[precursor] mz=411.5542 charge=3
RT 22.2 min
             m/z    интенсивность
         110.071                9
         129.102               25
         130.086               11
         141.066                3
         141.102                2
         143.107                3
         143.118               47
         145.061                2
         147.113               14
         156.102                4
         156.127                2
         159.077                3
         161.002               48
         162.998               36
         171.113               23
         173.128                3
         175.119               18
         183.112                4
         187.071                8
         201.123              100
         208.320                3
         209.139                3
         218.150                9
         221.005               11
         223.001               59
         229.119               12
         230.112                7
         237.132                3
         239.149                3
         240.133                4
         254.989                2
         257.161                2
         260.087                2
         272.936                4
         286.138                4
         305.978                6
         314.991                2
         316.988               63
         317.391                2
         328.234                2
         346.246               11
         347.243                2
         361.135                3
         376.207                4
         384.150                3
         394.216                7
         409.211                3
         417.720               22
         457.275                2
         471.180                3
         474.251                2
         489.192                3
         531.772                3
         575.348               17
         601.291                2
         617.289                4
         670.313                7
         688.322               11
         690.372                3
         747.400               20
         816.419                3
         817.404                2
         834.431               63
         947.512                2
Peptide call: VADISGDTQKAK (prob. 99%)
PTMs: none; Matched intensity: 55%; Taxon: Homo sapiens; Neutral mass: 1231.641 Da; Residues whose order the peaks leave open: V1-A2, T8-Q9
Ions assigned: 129.102 is y1-H2O | 130.086 is y1-NH3 | 143.118 is a2 | 145.061 is int SG | 147.113 is y1 | 159.077 is int AD-CO | 171.113 is b2 | 187.071 is int AD | 201.123 is y2-NH3 | 218.150 is y2 | 229.119 is int DI | 230.112 is int TQ | 257.161 is int QK | 260.087 is int SGD | 286.138 is b3 | 328.234 is y3-H2O | 346.246 is y3 | 361.135 is int SGDT | 409.211 is y8-NH3²⁺ | 417.720 is y8²⁺ | 457.275 is y4-NH3 | 531.772 is y10²⁺ | 575.348 is y5 | 690.372 is y6 | 747.400 is y7 | 816.419 is y8-H2O | 817.404 is y8-NH3 | 834.431 is y8 | 947.512 is y9

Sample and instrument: Taxon: Homo sapiens. Conditions of this sample: run type: fraction series; material: kidney cortex biopsy, pooled; fraction: gel slice 07. The enzyme used for digestion was trypsin. The data come from Q Exactive HF.